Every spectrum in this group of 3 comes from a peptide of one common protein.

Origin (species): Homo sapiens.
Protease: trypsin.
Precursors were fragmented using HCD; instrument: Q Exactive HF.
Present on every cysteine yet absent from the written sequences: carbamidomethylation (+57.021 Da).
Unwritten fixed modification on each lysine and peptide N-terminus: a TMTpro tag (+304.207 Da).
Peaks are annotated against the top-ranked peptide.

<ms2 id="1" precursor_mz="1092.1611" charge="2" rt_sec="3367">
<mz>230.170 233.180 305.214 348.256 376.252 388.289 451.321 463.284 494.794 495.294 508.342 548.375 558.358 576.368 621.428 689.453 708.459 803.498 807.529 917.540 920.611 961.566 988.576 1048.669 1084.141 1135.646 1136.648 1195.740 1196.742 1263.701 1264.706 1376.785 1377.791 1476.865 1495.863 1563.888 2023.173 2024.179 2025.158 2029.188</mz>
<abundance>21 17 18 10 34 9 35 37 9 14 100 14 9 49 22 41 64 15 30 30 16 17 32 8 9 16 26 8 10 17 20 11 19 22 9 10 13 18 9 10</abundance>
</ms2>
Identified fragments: {"y1 +K": 451.321, "y2 +G": 508.342, "y3 +I": 621.428, "y4 +S": 708.459, "y5 +V": 807.529, "y6 +L": 920.611, "y7 +Q": 1048.669, "y8 +F": 1195.740, "b1 +A": 376.252, "b2 +S": 463.284, "b3 +L": 576.368, "b4 +I": 689.453, "b5 +N": 803.498, "b6 +N": 917.540, "b7 +A": 988.576, "b8 +F": 1135.646, "b9 +Q": 1263.701, "b10 +L": 1376.785, "y11-H2O": 1476.865, "b3-H2O": 558.358, "a1": 348.256, "a3": 548.375, "tag ion": 305.214, "y8 isotope": 1196.742, "b9 isotope": 1264.706}
Ranking: {"ASLINNAFQLVSIGK": "high, 99%"}

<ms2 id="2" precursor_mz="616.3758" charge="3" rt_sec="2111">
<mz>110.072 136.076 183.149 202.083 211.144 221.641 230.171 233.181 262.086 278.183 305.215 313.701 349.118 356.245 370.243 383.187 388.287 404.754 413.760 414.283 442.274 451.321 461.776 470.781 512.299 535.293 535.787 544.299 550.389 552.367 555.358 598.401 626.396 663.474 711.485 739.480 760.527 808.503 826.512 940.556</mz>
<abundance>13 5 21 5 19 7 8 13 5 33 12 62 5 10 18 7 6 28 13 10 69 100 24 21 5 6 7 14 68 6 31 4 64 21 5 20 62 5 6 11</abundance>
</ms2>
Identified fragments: {"y1 +K": 451.321, "y2 +V": 550.389, "y3 +L": 663.474, "y4 +P": 760.527, "b1 +H": 442.274, "b1 2+": 221.641, "b2 +L": 555.358, "b2 2+": 278.183, "b3 +A": 626.396, "b3 2+": 313.701, "b4 +I": 739.480, "b4 2+": 370.243, "b5 +S": 826.512, "b5 2+": 413.760, "b6 +N": 940.556, "b6 2+": 470.781, "b7 2+ +M[Oxidation]": 544.299, "b5-H2O": 808.503, "b5-H2O 2+": 404.754, "b6-H2O 2+": 461.776, "b7-H2O 2+": 535.293, "b7-NH3 2+": 535.787, "a1": 414.283, "a3": 598.401, "a4": 711.485, "PL-CO internal": 183.149, "SN internal": 202.083, "PL internal": 211.144, "NM[Oxidation] internal": 262.086, "SNM[Oxidation] internal": 349.118, "immonium H": 110.072, "tag ion": 305.215}
Ranking: {"HLAISNM[Oxidation]PLVK": "high, 99%"}

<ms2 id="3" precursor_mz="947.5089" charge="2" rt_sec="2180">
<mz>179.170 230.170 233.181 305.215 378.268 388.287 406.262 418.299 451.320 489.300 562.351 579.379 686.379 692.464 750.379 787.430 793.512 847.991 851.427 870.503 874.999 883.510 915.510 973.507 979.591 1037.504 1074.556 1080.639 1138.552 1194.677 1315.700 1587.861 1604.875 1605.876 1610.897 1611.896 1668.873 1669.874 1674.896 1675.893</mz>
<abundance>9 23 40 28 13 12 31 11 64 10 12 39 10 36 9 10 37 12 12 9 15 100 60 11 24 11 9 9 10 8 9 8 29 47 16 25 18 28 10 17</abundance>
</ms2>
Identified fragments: {"y1 +K": 451.320, "y2 +Q": 579.379, "y3 +L": 692.464, "y4 +T": 793.512, "y5 +W": 979.591, "y6 +T": 1080.639, "y7 +N": 1194.677, "b1 +T": 406.262, "y2-NH3": 562.351, "b2-CH4SO": 489.300, "b4-CH4SO": 750.379, "b5-CH4SO": 851.427, "b6-CH4SO": 1037.504, "b7-CH4SO": 1138.552, "a1": 378.268, "parent-CH4SO 2+": 915.510, "tag ion": 305.215}
Ranking: {"TM[Oxidation]M[Oxidation]NTWTLQK": "high, 99%"}

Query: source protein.
Endoplasmic reticulum aminopeptidase 1 (ERAP1, Q9NZ08).

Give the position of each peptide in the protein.
HLAISNMPLVK (213-223), TMMNTWTLQK (519-528), ASLINNAFQLVSIGK (637-651).

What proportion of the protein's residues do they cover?
The sequence coverage is 36 of 941 residues, equal to 4%.